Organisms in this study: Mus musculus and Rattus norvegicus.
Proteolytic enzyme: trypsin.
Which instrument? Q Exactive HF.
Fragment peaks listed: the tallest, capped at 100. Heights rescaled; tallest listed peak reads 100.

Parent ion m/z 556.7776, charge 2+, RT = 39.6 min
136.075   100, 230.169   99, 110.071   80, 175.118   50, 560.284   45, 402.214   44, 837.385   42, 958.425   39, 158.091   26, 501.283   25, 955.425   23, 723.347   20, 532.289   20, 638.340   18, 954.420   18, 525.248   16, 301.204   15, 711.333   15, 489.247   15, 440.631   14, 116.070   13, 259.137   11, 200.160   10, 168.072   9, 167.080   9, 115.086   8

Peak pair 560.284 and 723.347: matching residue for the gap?
Difference 163.063, in line with tyrosine (Y) (residue mass 163.063).

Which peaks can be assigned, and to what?
mz,ion
175.12,y1
711.33,y6
402.21,b2
489.25,b3
560.28,b4
723.35,b5
837.39,b6
158.09,y1-NH3
259.14,y2-NH3
532.29,a4
136.08,Imm-Y
230.17,intact tag

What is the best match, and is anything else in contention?
(tmt)-GDSAYNTR, 0.99

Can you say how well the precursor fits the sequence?
That is an error of -4.9 ppm, since the calculated m/z is 556.7803.